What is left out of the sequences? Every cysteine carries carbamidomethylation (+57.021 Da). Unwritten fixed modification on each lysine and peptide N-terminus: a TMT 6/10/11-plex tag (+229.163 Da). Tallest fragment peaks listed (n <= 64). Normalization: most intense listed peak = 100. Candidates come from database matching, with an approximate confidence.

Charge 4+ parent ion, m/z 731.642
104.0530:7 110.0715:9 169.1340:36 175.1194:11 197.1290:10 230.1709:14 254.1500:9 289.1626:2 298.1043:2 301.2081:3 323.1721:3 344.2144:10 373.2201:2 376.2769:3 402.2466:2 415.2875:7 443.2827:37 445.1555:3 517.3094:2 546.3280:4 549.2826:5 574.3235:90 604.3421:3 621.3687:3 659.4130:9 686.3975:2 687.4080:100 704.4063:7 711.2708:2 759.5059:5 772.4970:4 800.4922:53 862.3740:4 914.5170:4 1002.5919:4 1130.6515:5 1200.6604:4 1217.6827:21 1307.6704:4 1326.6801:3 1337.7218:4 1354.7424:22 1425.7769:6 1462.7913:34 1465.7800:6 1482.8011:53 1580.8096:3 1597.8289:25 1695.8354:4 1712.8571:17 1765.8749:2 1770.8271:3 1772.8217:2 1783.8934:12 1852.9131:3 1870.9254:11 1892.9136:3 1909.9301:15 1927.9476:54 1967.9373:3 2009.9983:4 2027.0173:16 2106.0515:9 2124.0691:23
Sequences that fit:
#1 NVMLLPVGSADDGAHSQNEKLNR, near certain
Modifications: only the fixed ones; Elemental formula: C118[13C]8H209N35[15N]2O40S; Matched intensity: 88%; Backbone bonds with an ion: 21 of 22; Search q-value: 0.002; Protein match: Cytosolic non-specific dipeptidase (CNDP2, Q96KP4); Protein's organism: Homo sapiens; Measured neutral mass: 2922.539 Da; Order not fixed by the main ion series: N18-E19
Ions assigned:
y1	175.1194
y2	289.1626
y3	402.2466
y4	759.5059
y6	1002.5919
y7	1130.6515
y8	1217.6827
y9	1354.7424
y10	1425.7769
y11	1482.8011
y12	1597.8289
y13	1712.8571
y14	1783.8934
y15	1870.9254
y16	1927.9476
y17	2027.0173
y18	2124.0691
b1	344.2144
b2	443.2827
b3	574.3235
b4	687.4080
b5	800.4922
y8-NH3	1200.6604
y9-NH3	1337.7218
y11-NH3	1465.7800
y12-NH3	1580.8096
y13-NH3	1695.8354
y14-H2O	1765.8749
y15-H2O	1852.9131
y16-H2O	1909.9301
y17-NH3	2009.9983
y18-H2O	2106.0515
a2	415.2875
a3	546.3280
a4	659.4130
a5	772.4970
internal-PV-CO	169.1340
internal-PV	197.1290
internal-PVG	254.1500
immonium M	104.0530
immonium H	110.0715
tag ion	230.1709

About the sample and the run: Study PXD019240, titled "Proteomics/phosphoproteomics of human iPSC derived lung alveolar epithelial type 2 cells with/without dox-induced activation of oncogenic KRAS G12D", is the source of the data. This one is from Homo sapiens. Recorded for this sample: strain: iPSC line with NKX2-1 GFP and SFTPC tdTomato reporters; material: iPSC-derived alveolar epithelial type 2 cells; genotype: doxycycline-inducible KRAS G12D in AAVS1; extract: whole proteome; tmt mix: doxycycline vs vehicle. Protease for the digest: trypsin. The data come from Q Exactive HF-X. The peak lists were processed by MaxQuant, which moves fragments of known charge to their 1+ m/z.